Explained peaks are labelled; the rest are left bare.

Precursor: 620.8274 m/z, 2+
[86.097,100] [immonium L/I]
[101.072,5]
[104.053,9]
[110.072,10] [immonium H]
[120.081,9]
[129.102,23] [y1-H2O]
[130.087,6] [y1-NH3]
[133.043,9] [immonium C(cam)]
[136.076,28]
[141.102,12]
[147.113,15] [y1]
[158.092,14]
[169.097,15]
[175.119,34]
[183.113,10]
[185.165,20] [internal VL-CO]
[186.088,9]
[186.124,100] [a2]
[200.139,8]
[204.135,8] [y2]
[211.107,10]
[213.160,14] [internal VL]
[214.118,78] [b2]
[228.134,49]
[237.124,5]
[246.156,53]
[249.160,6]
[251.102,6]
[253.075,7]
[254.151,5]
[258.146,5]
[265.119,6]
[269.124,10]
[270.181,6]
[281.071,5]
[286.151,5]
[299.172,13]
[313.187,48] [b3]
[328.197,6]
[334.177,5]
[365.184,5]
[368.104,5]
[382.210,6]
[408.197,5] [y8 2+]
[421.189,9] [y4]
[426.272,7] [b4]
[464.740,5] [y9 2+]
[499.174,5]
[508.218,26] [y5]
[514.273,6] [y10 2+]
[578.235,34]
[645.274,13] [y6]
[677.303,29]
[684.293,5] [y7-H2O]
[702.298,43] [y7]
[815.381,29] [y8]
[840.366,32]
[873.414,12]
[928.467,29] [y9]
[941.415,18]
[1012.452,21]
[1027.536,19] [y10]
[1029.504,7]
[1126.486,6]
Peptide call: NVVLLGHSGC[Carbamidomethyl]GK (near certain, 99%)
Molecular formula: C52H89N17O16S; Calculated mass: 1239.6394 Da; Precursor mass error: +0.7 ppm; Cleavages seen: 9 of 11; Precursor neutral mass: 1239.640 Da

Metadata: Sample details: organism: human gut metagenome; material: feces. Peptides were generated by digestion with trypsin. Measured on Q Exactive HF.